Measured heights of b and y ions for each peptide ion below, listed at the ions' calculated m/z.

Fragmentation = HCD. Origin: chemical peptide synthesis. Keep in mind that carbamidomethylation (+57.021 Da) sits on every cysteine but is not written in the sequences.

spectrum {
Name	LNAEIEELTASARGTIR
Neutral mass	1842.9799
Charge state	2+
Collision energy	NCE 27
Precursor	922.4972
• 175.119	99 [y1]
• 228.134	18 [b2]
• 299.171	11 [b3]
• 428.214	18 [b4]
• 446.272	35 [y4]
• 523.309	45 [y10(2+)]
• 587.831	76 [y11(2+)]
• 708.894	100 [y13(2+)]
• 773.415	15 [y14(2+)]
• 799.383	18 [b7]
• 831.480	20 [y8]
• 865.955	36 [y16(2+)]
• 1303.696	16 [y12]
• 1669.875	53 [b16]
}

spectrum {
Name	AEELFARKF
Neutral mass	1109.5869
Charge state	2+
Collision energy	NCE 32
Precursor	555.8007
• 166.086	19 [y1]
• 201.087	76 [b2]
• 294.181	9 [y2]
• 330.130	48 [b3]
• 334.698	6 [y5(2+)]
• 391.240	13 [y6(2+)]
• 409.214	14 [b7(2+)]
• 443.214	8 [b4]
• 450.282	9 [y3]
• 455.761	15 [y7(2+)]
• 520.282	14 [y8(2+)]
• 521.319	43 [y4]
• 668.388	100 [y5]
• 781.472	62 [y6]
• 817.420	4 [b7]
• 910.515	76 [y7]
• 945.515	2 [b8]
• 1039.557	5 [y8]
}

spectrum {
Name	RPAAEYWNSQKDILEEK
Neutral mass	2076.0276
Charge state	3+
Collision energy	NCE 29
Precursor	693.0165
• 147.113	100 [y1]
• 276.155	44 [y2]
• 518.282	18 [y4]
• 525.278	45 [b5]
• 545.293	13 [y9(2+)]
• 631.366	29 [y5]
• 688.341	72 [b6]
• 723.842	49 [b12(2+)]
• 746.393	21 [y6]
• 780.384	16 [b13(2+)]
• 901.447	18 [b15(2+)]
• 912.444	16 [y15(2+)]
• 988.464	27 [b8]
• 1075.496	24 [b9]
• 1203.554	23 [b10]
}

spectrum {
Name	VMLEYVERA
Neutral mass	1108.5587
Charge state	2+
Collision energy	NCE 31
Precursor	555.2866
• 231.116	40 [b2]
• 246.156	5 [y2]
• 344.200	7 [b3]
• 375.199	6 [y3]
• 473.243	2 [b4]
• 474.267	14 [y4]
• 637.330	51 [y5]
• 766.373	60 [y6]
• 879.457	100 [y7]
• 1010.498	21 [y8]
}

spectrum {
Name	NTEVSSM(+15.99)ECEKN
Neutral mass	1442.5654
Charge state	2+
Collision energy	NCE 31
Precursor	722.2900
• 133.061	6 [y1]
• 216.098	100 [b2]
• 261.156	19 [y2]
• 345.140	46 [b3]
• 390.198	6 [y3]
• 444.209	12 [b4]
• 457.173	3 [y7(2+)]
• 500.689	4 [y8(2+)]
• 531.241	2 [b5]
• 550.223	21 [y9(2+)]
• 550.229	21 [y4]
• 679.272	13 [y5]
• 826.307	10 [y6]
• 913.339	30 [y7]
• 1000.371	92 [y8]
• 1099.439	45 [y9]
• 1228.482	30 [y10]
}